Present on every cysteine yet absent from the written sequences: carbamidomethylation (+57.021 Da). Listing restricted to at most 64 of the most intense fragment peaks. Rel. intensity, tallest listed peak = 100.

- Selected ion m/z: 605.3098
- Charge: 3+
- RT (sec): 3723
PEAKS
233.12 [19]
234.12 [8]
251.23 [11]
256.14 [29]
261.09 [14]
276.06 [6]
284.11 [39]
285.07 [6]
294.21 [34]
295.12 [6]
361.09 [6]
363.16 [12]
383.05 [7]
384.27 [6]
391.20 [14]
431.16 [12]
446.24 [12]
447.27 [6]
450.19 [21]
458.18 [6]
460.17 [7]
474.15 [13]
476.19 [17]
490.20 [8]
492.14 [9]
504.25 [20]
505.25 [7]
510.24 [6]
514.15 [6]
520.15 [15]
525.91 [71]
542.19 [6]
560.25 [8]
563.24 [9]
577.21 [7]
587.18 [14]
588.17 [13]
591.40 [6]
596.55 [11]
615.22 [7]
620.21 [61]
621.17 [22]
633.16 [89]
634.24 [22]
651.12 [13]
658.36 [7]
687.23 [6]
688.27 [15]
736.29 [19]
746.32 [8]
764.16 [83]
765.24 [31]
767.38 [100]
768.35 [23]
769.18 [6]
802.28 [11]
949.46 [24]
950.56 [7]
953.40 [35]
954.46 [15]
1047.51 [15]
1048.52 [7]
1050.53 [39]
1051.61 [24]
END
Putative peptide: LHN[-17.0265]GVEMPWFGLGVFK
Confidence in the match: 70%
Competing matches: none close
Observed mass: 1812.908 Da
Annotation: 767.38: y7+ | 633.16: b6+ | 764.16: b7+ | 525.91: y9++ | 620.21: y6+ | 1050.53: y9+ | 953.40: y8+ | 294.21: y2+ | 765.24: b7+ iso1 | 1051.61: y9+ iso1 | 768.35: y7+ iso1 | 634.24: b6+ iso1 | 621.17: y6+ iso1 | 450.19: y4+ | 504.25: b5+ | 233.12: b2-H2O+ | 736.29: a7+ | 476.19: a5+ | 1047.51: b9+ | 954.46: y8+ iso1 | 431.16: b8++ | 251.23: b2+ | 563.24: y5+ | 746.32: b7-H2O+ | 615.22: b6-H2O+ | 1048.52: b9+ iso1 | 505.25: b5+ iso1 | 591.40: y10++ | 276.06: y2-H2O+

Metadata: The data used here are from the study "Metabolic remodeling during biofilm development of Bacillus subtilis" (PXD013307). Source species: Bacillus subtilis subsp. subtilis NCIB 3610 = ATCC 6051 = DSM 10. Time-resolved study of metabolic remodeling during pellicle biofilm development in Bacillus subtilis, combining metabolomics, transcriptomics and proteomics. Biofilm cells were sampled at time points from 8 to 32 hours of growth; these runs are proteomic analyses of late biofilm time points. The protease here was trypsin. Fragmentation = HCD. Fragment m/z values are accurate only to about 0.5.